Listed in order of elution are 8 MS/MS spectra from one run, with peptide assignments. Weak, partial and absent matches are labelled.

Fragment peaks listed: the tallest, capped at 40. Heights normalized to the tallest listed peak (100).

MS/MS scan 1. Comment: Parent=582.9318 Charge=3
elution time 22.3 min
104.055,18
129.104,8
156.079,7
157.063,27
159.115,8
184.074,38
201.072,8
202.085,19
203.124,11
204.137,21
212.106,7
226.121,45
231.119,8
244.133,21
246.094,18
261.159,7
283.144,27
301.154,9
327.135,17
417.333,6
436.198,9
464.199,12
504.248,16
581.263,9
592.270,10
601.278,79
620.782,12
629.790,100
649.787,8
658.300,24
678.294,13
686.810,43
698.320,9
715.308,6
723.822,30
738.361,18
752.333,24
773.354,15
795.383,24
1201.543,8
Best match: no confident match
Observed mass: 1745.774 Da

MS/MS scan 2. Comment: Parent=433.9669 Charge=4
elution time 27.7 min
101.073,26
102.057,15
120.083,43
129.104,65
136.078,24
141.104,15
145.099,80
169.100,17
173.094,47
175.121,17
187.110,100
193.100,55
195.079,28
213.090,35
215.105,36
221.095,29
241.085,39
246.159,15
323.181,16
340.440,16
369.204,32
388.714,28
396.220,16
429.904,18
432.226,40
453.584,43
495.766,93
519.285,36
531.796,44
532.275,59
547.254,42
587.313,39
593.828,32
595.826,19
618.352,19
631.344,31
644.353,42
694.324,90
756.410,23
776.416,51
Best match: EEDPAQASKPFDKNR with an M+1 precursor - high
Molecular formula: C73H114N22O27
Observed mass: 1731.838 Da (M+1 peak)
Residues the ladder does not order: E1-D3, A7-K9, P10-N14
Peak assignments:
776.416  y6+
531.796  y9++
120.083  imm F
453.584  y12+++
241.085  b2-H2O+
587.313  y10-NH3++
631.344  y11++
388.714  y6++
101.073  imm Q
595.826  y10++
175.121  y1+
340.440  y12++++
102.057  a1+

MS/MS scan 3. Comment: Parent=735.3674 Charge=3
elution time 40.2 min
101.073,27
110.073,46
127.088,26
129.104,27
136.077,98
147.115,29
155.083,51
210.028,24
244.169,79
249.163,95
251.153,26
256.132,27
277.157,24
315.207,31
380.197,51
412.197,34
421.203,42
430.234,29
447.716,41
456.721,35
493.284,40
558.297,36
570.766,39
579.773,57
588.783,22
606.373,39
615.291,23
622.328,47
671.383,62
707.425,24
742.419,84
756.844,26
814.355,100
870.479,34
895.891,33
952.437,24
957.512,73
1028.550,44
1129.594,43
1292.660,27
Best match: [+26.0157]-AGTM[+15.9949]TTVHAYTASQALQDAPK - medium
Observed mass: 2203.080 Da
Peak assignments:
136.077  imm Y
742.419  y7+
244.169  y2+
957.512  y9+
671.383  y6+
579.773  b11-H2O++
155.083  b2+
110.073  imm H
1028.550  y10+
1129.594  y11+
421.203  b8++
447.716  b9-H2O++
558.297  y5+
456.721  b9++
870.479  y8+
412.197  b8-H2O++
315.207  y3+
430.234  y4+
147.115  y1+
129.104  y1-H2O+
101.073  imm Q
1292.660  y12+
256.132  b3+
127.088  a2+
615.291  b12-H2O++
588.783  b11++

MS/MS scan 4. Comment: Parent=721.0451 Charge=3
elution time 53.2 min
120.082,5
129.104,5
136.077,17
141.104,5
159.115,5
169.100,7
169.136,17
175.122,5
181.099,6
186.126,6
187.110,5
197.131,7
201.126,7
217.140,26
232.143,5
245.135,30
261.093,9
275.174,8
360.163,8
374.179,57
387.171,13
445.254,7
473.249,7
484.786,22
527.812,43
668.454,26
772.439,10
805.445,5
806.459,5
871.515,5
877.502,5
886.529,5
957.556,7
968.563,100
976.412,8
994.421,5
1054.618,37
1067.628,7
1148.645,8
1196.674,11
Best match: ENGKYEDGTIPAW[+31.9898]PVIIAR - low
Observed mass: 2160.113 Da
Peak assignments:
527.812  y9++
1054.618  y9+
668.454  y6+
136.077  imm Y
387.171  internal PAW[+31.9898]
976.412  b9-H2O+
957.556  y8+
886.529  y7+
994.421  b9+
175.122  y1+

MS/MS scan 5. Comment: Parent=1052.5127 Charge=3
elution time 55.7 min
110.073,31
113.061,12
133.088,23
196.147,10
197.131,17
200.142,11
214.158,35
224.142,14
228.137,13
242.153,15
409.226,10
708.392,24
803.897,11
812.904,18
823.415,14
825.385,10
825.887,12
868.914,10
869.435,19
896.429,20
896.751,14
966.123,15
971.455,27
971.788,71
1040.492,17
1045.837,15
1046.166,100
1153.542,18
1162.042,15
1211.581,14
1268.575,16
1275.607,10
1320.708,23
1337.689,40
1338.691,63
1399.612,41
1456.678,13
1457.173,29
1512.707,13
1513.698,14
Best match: QLPEHQVTN[+0.9840]QELSHIMDTNDDWIFSR with an M+1 precursor - low or QLPEHQVTNQELSHIMDTNDDWIFSR with an M+2 precursor - very low or QLPEHQVTNQ[+0.9840]ELSHIMDTNDDWIFSR with an M+1 precursor - very low
Observed mass: 3154.516 Da (M+1 peak)
Peak assignments for the leading candidate:
1046.166  precursor-H2O+++
971.788  y24+++
1399.612  y11+
214.158  a2+
110.073  imm H
1457.173  y24++
708.392  y5+
869.435  b15-H2O++
812.904  b14-H2O++
1153.542  y9+
1268.575  y10+
1162.042  y19++
242.153  b2+
224.142  b2-H2O+
1211.581  y20++
1513.698  y25++
823.415  y6+
1512.707  y12+
228.137  internal QV
825.887  y13++ 13C
200.142  internal QV-CO
1275.607  y21++
825.385  y13++
409.226  y3+
868.914  y14++

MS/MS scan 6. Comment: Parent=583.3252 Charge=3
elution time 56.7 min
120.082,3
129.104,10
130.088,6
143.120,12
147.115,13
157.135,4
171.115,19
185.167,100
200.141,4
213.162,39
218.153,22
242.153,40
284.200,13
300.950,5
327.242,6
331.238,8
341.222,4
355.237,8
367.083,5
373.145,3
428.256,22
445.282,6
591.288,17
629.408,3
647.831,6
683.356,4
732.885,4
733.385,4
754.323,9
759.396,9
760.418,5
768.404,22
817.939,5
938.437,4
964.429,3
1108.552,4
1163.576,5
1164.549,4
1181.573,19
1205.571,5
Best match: LVAVALPQGDMALNIAK with an aluminium ion in place of three protons (+23.958 Da); the site is not settled - fairly high
Observed mass: 1746.954 Da
Peak assignments:
185.167  a2+
242.153  internal AVA
213.162  b2+
428.256  y4-NH3+
768.404  y15++
218.153  y2+
171.115  internal VA
1181.573  y11+
591.288  y11++
284.200  b3+
147.115  y1+
143.120  internal VA-CO
129.104  y1-H2O+
759.396  y15-H2O++
331.238  y3+
355.237  internal AVAL
445.282  y4+
130.088  y1-NH3+
647.831  y12++
817.939  y16++
200.141  y2-H2O+
683.356  y13++
341.222  internal LNI
1164.549  y11-NH3+
733.385  y14++ 13C
732.885  y14++
938.437  y9-H2O+
629.408  y6+

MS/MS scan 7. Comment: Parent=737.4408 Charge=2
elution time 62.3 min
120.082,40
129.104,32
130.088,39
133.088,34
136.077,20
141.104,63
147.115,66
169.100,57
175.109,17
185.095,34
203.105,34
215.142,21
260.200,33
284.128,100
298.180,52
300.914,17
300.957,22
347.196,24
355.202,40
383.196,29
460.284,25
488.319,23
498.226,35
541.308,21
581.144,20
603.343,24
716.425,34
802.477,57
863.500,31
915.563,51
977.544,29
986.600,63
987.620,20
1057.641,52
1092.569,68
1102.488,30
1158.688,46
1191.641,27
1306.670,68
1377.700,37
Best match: TTLTAAIS[+27.9949]KVLAEK - low or TTLTAAISK[+27.9949]VLAEK - low
Observed mass: 1472.867 Da
Peak assignments for the leading candidate:
147.115  y1+
986.600  y9+
802.477  y7+
1057.641  y10+
298.180  b3-H2O+
915.563  y8+
1158.688  y11+
130.088  y1-NH3+
203.105  b2+
185.095  b2-H2O+
129.104  y1-H2O+
460.284  y4+
347.196  y3+
541.308  b6-H2O+
175.109  a2+

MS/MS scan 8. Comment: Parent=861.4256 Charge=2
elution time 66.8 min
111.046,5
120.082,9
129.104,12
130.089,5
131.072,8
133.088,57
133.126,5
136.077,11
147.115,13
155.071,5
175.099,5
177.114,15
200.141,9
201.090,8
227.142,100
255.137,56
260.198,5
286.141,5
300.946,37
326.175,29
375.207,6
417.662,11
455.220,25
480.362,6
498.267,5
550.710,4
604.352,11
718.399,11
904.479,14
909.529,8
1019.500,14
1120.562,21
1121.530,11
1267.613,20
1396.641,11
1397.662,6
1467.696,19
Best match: [+26.0157]-DIAEFTDWNWSALK - medium
Observed mass: 1720.837 Da
Peak assignments:
227.142  a2+
255.137  b2+
326.175  b3+
455.220  b4+
1120.562  y9+
1267.613  y10+
1467.696  y12+
904.479  y7+
1019.500  y8+
147.115  y1+
129.104  y1-H2O+
1396.641  y11+
604.352  y5+
718.399  y6+
120.082  imm F
201.090  internal AE
260.198  y2+
130.089  y1-NH3+

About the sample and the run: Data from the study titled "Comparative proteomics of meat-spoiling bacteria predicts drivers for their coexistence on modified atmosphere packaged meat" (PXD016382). Recorded for this sample: material: bacterial cells; medium: meat simulation medium; time: exponential growth phase. Proteolytic enzyme: trypsin. The instrument in this experiment was Q Exactive HF-X; ions were fragmented by HCD.